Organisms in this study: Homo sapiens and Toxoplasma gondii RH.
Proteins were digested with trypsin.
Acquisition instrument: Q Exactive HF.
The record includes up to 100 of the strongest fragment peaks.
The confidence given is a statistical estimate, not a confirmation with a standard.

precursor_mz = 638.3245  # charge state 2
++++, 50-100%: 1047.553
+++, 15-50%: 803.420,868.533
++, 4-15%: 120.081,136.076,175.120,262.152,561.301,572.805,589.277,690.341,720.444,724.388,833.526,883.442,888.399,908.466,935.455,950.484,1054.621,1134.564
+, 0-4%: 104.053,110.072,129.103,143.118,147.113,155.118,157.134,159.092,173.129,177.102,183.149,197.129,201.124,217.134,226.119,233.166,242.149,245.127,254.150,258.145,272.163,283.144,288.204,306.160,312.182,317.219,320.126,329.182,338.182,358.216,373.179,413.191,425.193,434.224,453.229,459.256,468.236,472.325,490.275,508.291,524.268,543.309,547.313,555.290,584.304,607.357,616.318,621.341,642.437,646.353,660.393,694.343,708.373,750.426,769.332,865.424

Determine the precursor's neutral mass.
Neutral mass: 1274.634 Da; formula: (m/z − 1.00728) × 2.

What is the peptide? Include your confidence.
MPPFLEALDSR, probability 99%

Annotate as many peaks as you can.
imm M 104.053; imm F 120.081; y1 175.120; y2-17 245.127; y2 262.152; int. PFL 358.216; y9^2 524.268; y5 561.301; y10^2 572.805; y6 690.341; y7 803.420; y8 950.484; y9 1047.553

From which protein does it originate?
RNA helicase (BN1205_105930, B6KVH5, Toxoplasma gondii), residues 586 to 596.